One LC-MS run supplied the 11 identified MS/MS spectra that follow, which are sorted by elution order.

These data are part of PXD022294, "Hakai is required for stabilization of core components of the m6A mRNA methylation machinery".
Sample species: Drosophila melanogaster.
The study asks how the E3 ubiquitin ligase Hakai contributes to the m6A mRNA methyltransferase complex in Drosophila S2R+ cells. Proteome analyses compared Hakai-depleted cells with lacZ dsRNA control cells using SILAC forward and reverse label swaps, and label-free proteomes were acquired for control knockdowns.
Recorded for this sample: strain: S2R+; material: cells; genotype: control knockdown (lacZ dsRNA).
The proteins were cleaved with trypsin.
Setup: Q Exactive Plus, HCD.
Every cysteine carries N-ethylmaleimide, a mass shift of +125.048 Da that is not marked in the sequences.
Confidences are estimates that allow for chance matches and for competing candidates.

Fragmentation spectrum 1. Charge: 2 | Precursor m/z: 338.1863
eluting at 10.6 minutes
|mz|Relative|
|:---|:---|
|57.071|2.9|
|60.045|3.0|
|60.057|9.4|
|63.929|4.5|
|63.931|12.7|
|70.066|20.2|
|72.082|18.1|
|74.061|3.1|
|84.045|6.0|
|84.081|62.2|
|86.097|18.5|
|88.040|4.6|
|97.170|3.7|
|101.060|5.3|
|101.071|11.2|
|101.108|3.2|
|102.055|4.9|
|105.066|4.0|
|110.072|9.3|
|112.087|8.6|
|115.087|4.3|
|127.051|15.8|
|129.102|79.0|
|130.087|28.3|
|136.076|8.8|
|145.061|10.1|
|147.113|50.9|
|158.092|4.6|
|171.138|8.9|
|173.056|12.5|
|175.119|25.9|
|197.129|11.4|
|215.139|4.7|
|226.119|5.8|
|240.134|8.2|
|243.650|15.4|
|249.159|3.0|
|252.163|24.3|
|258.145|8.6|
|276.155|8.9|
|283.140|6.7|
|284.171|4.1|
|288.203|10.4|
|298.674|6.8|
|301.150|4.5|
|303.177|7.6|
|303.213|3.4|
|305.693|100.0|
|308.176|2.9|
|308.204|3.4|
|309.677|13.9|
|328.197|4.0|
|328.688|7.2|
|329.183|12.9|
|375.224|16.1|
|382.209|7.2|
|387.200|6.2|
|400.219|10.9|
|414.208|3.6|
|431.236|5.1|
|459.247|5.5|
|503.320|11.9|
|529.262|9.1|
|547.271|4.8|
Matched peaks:
147.113	y1 +K
276.155	y2 +E
375.224	y3 +V
309.677	y6++ +AAT
301.150	b4
400.219	b5 +V
529.262	b6 +E
129.102	y1-H2O
130.087	y1-NH3
258.145	y2-H2O
459.247	y4-NH3
283.140	b4-H2O
382.209	b5-H2O
101.071	a2
329.183	parent-H2O++
72.082	immonium V
74.061	immonium T
84.045	immonium E-H2O
84.081	immonium K-NH3
101.108	immonium K
102.055	immonium E
Suggested sequence: GAATVEK (90%)
Elemental formula: C28H50N8O11
Protein: AT01058p (Q6NLI3)

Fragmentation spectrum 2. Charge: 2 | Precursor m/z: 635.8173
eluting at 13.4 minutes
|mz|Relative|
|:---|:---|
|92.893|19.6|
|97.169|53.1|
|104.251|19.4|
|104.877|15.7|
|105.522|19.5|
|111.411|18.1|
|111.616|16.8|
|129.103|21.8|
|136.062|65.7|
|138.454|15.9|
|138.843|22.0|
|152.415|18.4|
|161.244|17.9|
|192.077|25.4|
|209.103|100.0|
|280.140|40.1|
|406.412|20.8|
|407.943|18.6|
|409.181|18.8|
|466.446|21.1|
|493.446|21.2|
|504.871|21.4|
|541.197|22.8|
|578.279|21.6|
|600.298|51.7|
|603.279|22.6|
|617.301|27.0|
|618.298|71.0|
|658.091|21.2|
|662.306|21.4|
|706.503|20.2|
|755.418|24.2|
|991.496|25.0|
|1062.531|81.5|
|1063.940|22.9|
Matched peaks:
991.496	y8
1062.531	y9 +A
600.298	y10++ +H
209.103	b2 +AH
280.140	b3 +A
409.181	b4 +E
129.103	y1-H2O
Suggested sequence: AHAEIEEKESK (90%)
Elemental formula: C53H87N15O21
Protein: Inositol hexakisphosphate and diphosphoinositol-pentakisphosphate kinase (l(1)G0196, Q9VR59)

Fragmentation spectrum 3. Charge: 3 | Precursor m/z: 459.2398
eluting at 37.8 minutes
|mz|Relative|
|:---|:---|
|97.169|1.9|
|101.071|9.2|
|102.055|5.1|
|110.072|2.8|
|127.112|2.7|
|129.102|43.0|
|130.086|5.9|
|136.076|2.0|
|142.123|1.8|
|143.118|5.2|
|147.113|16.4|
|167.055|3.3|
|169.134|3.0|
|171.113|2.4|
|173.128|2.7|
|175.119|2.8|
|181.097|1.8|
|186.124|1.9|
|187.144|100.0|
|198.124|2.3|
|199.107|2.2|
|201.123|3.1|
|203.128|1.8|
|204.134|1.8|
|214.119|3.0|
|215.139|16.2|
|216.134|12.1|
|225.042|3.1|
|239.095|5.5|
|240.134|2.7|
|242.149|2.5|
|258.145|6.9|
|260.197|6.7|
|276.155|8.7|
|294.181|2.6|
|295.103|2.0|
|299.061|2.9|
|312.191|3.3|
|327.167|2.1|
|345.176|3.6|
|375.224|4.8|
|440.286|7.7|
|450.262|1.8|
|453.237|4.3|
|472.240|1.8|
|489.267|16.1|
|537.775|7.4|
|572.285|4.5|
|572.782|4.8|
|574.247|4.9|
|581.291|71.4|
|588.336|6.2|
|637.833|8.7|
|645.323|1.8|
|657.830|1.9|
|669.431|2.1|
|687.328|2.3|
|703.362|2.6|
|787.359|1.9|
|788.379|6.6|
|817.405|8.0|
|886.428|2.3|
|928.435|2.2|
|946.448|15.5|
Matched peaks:
147.113	y1 +K
276.155	y2 +E
375.224	y3 +V
489.267	y4 +N
588.336	y5 +V
703.362	y6 +D
817.405	y7 +N
946.448	y8 +E
537.775	y9++ +K
581.291	y10++ +S
637.833	y11++ +L
215.139	b2 +TL
788.379	b7
129.102	y1-H2O
130.086	y1-NH3
258.145	y2-H2O
472.240	y4-NH3
928.435	y8-H2O
572.285	y10-H2O++
572.782	y10-NH3++
187.144	a2
453.237	parent-H2O+++
173.128	int(LS-CO)
186.124	int(VN-CO)
198.124	int(SK-H2O)
201.123	int(LS)
214.119	int(VN)
216.134	int(SK)
327.167	int(SKE-H2O)
345.176	int(SKE)
102.055	immonium E
Suggested sequence: TLSKENDVNVEK (99%)
Elemental formula: C57H98N16O23
Protein: Golgin-245 (Golgin245, Q9W1R3)

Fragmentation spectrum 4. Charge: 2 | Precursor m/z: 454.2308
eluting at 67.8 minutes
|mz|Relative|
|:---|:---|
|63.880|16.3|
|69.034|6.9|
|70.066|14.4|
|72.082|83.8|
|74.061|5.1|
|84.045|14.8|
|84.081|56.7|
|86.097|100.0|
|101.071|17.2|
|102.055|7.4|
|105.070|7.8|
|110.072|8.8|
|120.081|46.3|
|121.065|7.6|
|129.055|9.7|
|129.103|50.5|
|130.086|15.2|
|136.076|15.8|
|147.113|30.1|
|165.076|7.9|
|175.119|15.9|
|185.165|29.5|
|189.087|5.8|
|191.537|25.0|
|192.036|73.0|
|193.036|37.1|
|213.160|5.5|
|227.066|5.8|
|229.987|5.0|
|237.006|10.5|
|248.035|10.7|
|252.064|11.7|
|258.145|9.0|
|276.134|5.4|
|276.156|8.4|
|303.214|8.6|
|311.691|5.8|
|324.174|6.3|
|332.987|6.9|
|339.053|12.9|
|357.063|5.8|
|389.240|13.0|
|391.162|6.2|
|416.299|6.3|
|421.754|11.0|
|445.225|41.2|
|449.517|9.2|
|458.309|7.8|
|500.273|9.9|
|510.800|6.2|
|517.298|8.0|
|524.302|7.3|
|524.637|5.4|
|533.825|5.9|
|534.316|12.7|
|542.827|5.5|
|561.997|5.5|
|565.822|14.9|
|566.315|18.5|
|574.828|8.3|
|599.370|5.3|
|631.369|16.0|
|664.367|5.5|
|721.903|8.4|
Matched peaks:
147.113	y1 +K
276.156	y2 +E
389.240	y3 +L
517.298	y4 +Q
664.367	y5 +F
391.162	b3 +QDF
129.103	y1-H2O
130.086	y1-NH3
258.145	y2-H2O
500.273	y4-NH3
324.174	y5-NH3++
227.066	b2-NH3
101.071	a1
445.225	parent-H2O++
84.045	immonium E-H2O
84.081	immonium K-NH3
86.097	immonium L/I
102.055	immonium E
120.081	immonium F
Suggested sequence: QDFQLEK (99%)
Elemental formula: C40H62N10O14

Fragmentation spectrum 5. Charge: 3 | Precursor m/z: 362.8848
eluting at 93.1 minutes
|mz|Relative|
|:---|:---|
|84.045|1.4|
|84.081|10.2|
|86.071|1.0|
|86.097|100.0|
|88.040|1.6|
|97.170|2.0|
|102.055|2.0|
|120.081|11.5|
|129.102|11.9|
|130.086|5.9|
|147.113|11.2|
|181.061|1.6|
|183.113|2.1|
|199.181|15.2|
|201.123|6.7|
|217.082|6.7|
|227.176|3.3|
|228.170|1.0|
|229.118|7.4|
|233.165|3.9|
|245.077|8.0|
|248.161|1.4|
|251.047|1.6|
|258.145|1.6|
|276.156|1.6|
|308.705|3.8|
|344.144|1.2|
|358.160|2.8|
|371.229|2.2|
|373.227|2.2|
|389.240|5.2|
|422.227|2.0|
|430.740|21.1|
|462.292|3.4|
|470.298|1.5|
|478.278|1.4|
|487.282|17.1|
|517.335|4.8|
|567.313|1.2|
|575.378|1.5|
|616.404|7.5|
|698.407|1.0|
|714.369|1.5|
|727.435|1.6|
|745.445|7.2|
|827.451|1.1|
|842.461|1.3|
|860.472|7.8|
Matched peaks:
147.113	y1 +K
276.156	y2 +E
389.240	y3 +I
517.335	y4 +K
616.404	y5 +V
308.705	y5++
745.445	y6 +E
373.227	y6++
860.472	y7 +D
430.740	y7++
487.282	y8++ +L
227.176	b2 +LL
698.407	b6
129.102	y1-H2O
130.086	y1-NH3
258.145	y2-H2O
371.229	y3-H2O
727.435	y6-H2O
842.461	y7-H2O
422.227	y7-NH3++
478.278	y8-H2O++
199.181	a2
201.123	int(LD-CO)
217.082	int(DE-CO)
228.170	int(VK)
229.118	int(LD)
245.077	int(DE)
344.144	int(DEV)
358.160	int(LDE)
470.298	int(EVKI)
84.045	immonium E-H2O
84.081	immonium K-NH3
86.097	immonium L/I
88.040	immonium D
102.055	immonium E
Suggested sequence: LLDEVKIEK (99%)
Elemental formula: C49H87N11O16
Protein: Presequence protease, mitochondrial (CG3107, Q9V9E3)

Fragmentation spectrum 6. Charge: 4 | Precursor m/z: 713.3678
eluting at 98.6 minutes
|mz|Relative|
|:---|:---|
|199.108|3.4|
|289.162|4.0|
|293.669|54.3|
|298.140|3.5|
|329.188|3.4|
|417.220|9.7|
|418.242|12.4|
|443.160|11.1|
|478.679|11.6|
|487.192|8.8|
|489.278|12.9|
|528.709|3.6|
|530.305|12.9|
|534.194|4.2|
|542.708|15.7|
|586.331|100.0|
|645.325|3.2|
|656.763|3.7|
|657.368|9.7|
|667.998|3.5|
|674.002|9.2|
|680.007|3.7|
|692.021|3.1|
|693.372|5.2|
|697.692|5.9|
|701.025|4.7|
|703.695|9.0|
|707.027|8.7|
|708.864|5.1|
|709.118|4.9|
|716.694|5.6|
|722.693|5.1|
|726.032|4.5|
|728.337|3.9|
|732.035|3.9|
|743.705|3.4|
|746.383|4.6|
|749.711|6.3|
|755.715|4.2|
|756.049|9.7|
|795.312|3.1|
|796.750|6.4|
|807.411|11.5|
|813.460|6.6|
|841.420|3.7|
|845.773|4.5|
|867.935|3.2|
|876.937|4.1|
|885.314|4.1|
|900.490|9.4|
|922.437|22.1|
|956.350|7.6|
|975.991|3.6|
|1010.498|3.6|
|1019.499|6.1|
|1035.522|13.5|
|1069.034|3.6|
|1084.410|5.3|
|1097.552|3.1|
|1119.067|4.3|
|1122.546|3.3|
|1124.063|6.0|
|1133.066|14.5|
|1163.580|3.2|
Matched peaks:
418.242	y4
489.278	y5 +A
586.331	y6 +P
293.669	y6++
657.368	y7 +A
329.188	y7++
813.460	y9 +VG
900.490	y10 +S
796.750	y23+++
845.773	y24+++ +F
728.337	b6
841.420	b7 +I
876.937	b15++
975.991	b17++ +PT
1019.499	b18++ +S
680.007	b18+++
1069.034	b19++ +V
1097.552	b20++ +G
732.035	b20+++
1133.066	b21++ +A
755.715	b21+++
298.140	b3-H2O
867.935	b15-H2O++
1010.498	b18-H2O++
1124.063	b21-H2O++
708.864	parent-H2O++++
709.118	parent-NH3++++
199.108	int(PT)
756.049	b21+++ isotope
Suggested sequence: ESVFHQIAERPNKESPTSVGAPAAATR (90%)
Elemental formula: C122H196N38O41
Protein: THO complex subunit 2 (tho2, E2QCS8)

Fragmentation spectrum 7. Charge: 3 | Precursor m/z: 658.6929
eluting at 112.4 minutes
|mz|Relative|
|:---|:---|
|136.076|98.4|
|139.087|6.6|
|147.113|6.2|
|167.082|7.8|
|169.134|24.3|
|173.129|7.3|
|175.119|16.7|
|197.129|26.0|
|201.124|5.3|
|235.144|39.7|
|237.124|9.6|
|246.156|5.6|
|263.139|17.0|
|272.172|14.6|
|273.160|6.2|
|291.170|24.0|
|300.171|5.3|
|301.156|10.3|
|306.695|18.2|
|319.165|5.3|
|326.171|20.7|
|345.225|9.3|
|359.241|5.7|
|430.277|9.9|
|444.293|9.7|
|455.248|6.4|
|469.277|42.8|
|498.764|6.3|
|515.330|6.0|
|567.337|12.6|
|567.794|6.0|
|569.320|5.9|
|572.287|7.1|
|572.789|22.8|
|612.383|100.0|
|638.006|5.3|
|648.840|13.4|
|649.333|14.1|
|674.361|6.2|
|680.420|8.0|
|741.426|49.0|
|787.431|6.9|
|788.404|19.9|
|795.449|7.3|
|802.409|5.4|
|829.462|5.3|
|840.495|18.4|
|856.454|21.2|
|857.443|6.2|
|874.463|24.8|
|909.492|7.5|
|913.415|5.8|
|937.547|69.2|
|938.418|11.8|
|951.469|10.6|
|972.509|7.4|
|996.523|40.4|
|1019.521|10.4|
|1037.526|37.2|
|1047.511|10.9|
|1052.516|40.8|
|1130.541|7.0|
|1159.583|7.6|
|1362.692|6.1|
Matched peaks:
175.119	y1 +R
345.225	y3 +AV
444.293	y4 +V
515.330	y5 +A
612.383	y6 +P
306.695	y6++
741.426	y7 +E
840.495	y8 +V
937.547	y9 +P
469.277	y9++
787.431	b8
874.463	b9 +S
1037.526	b10 +Y
567.794	b11++ +P
1362.692	b13 +VE
856.454	b9-H2O
857.443	b9-NH3
1019.521	b10-H2O
169.134	int(PV-CO)
173.129	int(LS-CO)
197.129	int(PV)
201.124	int(LS)
326.171	int(PVE)
136.076	immonium Y
Suggested sequence: KLSNTSVGSYPVEPAVAVR (99%)
Elemental formula: C87H144N24O28

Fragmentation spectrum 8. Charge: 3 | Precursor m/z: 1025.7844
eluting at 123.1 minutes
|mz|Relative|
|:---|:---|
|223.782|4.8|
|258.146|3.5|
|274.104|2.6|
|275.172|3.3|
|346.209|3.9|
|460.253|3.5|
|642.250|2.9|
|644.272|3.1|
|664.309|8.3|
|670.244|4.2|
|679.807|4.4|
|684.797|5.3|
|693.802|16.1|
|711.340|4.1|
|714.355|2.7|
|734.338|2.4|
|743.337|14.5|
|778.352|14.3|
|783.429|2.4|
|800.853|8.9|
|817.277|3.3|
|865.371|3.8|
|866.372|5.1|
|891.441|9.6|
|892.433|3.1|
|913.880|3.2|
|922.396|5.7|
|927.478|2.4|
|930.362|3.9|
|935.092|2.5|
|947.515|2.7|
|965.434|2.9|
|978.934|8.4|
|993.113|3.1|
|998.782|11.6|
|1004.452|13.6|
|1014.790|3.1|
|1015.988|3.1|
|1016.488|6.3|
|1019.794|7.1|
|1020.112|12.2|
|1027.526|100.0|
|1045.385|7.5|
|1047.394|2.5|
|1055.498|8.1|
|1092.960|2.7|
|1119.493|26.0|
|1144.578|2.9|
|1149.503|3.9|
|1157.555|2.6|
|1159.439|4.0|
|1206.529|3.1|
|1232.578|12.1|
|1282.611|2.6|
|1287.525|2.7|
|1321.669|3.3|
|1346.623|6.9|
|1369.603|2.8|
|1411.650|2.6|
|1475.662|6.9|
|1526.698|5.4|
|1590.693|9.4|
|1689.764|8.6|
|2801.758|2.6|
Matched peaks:
275.172	y2 +QK
346.209	y3 +A
460.253	y4 +N
664.309	y6 +GM(ox)
778.352	y7 +N
891.441	y8 +L
1119.493	y9 +C
1232.578	y10 +L
1346.623	y11 +N
1475.662	y12 +E
1590.693	y13 +D
1689.764	y14 +V
1015.988	y17++ +NKV
274.104	b3 +SAD
670.244	b7
817.277	b8 +M(ox)
930.362	b9 +L
1045.385	b10 +D
1159.439	b11 +N
1287.525	b12 +K
644.272	b12++
693.802	b13++ +V
743.337	b14++ +V
800.853	b15++ +D
865.371	b16++ +E
922.396	b17++ +N
978.934	b18++ +L
1092.960	b19++ +C
1149.503	b20++ +L
1206.529	b21++ +N
258.146	y2-NH3
714.355	y7-CH4SO
1055.498	y9-CH4SO
1526.698	y13-CH4SO
684.797	b13-H2O++
734.338	b14-H2O++
913.880	b17-NH3++
642.250	a7
1004.452	parent-CH4SO+++
1019.794	parent-H2O+++
1020.112	parent-NH3+++
1016.488	y17++ isotope
Suggested sequence: SADDGSHM(ox)LDNKVVDENLCLNGM(ox)NAQK (99%)
Elemental formula: C123H199N37O49S3
Protein: Protein mini spindles (msps, Q9VEZ3)

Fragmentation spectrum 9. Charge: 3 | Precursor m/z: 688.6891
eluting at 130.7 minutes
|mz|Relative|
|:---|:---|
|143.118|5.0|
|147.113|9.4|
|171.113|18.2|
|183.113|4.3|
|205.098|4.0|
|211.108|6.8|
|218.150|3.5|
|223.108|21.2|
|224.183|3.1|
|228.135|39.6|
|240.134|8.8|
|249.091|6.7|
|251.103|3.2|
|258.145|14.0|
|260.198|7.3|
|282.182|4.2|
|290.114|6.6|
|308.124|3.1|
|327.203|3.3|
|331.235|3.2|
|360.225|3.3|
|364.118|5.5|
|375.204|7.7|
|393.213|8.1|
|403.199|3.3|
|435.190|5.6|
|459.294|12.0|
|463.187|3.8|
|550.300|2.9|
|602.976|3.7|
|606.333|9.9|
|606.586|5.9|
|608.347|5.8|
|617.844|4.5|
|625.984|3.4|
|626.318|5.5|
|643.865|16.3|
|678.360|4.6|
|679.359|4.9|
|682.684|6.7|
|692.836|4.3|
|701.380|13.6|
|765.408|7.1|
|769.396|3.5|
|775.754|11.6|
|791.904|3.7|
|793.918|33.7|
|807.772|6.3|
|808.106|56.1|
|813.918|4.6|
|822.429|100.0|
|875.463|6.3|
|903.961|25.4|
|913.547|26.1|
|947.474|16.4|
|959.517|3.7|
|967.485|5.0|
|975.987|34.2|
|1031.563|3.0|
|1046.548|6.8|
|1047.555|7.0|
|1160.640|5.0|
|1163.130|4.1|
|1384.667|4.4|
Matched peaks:
147.113	y1 +K
260.198	y2 +L
331.235	y3 +A
459.294	y5 +GA
875.463	y9
1031.563	y10 +R
608.347	y12++ +AI
643.865	y13++ +A
701.380	y14++ +D
765.408	y15++ +Q
793.918	y16++ +G
822.429	y17++ +G
903.961	y18++ +Y
602.976	y18+++
947.474	y19++ +S
975.987	y20++ +G
171.113	b2 +LG
258.145	b3 +S
813.918	y17-NH3++
240.134	b3-H2O
403.199	b4-H2O
143.118	a2
682.684	parent-H2O+++
205.098	int(FG)
223.108	int(SY-CO)
251.103	int(SY)
290.114	int(GSY-H2O)
308.124	int(GSY)
Suggested sequence: LGSYGGQDAAIRPFGDGAALK (99%)
Elemental formula: C91H142N26O29
Protein: SD10334p (unc-45, Q960B1)
Further peaks fit a co-eluting peptide: INVPPQQVQKDEIVISGEKDAVAAAK (4+, m/z 687.63): y2 218.150, b2 228.135, b3 327.203, y4 360.225, y10 959.517, y11 1046.548

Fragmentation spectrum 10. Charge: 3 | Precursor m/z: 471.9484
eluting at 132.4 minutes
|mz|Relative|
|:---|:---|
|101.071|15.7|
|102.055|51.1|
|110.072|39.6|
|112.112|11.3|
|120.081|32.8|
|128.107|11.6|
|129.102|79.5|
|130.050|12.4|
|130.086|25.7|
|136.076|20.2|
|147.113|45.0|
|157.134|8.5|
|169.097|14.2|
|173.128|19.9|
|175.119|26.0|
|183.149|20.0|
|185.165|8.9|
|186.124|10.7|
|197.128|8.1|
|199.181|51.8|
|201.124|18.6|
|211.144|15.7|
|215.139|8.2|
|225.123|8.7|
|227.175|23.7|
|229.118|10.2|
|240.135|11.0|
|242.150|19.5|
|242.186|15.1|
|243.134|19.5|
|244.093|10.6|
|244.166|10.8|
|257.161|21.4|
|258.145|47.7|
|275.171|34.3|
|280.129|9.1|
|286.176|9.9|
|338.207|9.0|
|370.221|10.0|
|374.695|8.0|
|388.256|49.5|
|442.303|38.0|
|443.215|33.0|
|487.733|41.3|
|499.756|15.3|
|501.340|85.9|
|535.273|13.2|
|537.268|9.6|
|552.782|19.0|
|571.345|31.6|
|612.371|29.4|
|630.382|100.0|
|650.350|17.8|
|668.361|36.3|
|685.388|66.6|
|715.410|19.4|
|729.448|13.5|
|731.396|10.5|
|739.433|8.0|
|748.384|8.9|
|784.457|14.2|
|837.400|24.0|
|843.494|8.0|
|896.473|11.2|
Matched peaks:
147.113	y1 +K
275.171	y2 +Q
388.256	y3 +L
501.340	y4 +L
630.382	y5 +E
729.448	y6 +V
843.494	y7 +N
242.186	b2 +KL
442.303	b4 +SL
571.345	b5 +E
286.176	b5++
685.388	b6 +N
784.457	b7 +V
129.102	y1-H2O
130.086	y1-NH3
257.161	y2-H2O
258.145	y2-NH3
612.371	y5-H2O
668.361	b6-NH3
896.473	b8-NH3
173.128	int(LS-CO)
199.181	int(LL-CO)
201.124	int(LS)
215.139	int(LE-CO)
225.123	int(LE-H2O)
227.175	int(LL)
229.118	int(VE)
242.150	int(LQ)
243.134	int(LE)
244.093	int(EN)
101.071	immonium Q
102.055	immonium E
Suggested sequence: KLSLENVELLQK (99%)
Elemental formula: C63H112N16O20

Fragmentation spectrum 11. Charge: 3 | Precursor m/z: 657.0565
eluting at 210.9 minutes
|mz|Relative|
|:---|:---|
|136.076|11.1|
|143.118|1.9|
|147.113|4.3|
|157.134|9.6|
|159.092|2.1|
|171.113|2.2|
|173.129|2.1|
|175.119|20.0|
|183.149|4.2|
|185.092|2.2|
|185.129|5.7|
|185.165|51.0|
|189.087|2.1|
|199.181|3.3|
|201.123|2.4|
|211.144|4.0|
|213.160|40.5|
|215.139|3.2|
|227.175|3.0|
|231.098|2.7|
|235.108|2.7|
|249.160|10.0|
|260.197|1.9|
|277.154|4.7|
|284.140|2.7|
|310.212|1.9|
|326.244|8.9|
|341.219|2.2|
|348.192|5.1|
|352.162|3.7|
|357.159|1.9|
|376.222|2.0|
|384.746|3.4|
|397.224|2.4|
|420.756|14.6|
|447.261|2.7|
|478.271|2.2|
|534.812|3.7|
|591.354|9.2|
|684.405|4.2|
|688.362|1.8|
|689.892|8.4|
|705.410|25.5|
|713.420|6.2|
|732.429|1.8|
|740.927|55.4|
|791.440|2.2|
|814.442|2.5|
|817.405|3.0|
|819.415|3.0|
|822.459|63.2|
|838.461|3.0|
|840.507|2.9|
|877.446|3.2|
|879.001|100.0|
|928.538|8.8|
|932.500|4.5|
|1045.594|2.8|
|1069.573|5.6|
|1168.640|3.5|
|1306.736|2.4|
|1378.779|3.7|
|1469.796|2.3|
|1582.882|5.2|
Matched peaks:
175.119	y1 +R
684.405	y6
840.507	y7 +R
420.756	y7++
478.271	y8++ +D
534.812	y9++ +L
591.354	y10++ +L
705.410	y12++ +VE
740.927	y13++ +A
822.459	y14++ +Y
879.001	y15++ +L
928.538	y16++ +V
213.160	b2 +LV
326.244	b3 +L
732.429	b13-H2O++
185.165	a2
143.118	int(AV-CO)
171.113	int(AV)
199.181	int(LL-CO)
227.175	int(LL)
235.108	int(YA)
249.160	int(LY-CO)
277.154	int(LY)
348.192	int(LYA)
376.222	int(VLY)
447.261	int(VLYA)
136.076	immonium Y
Suggested sequence: LVLYAVELLDRPVVVDR (99%)
Elemental formula: C91H153N23O25
Protein: beta-mannosidase (beta-Man, Q9VMY5)
Further peaks fit a co-eluting peptide: LAVDHPWLLTTPLVCKPDQLIK (4+, m/z 657.12): y1 147.113, b2 185.129, y2 260.197, y6 713.420, b7 819.415, b8 932.500, y8 1069.573, y9 1168.640, y11 1378.779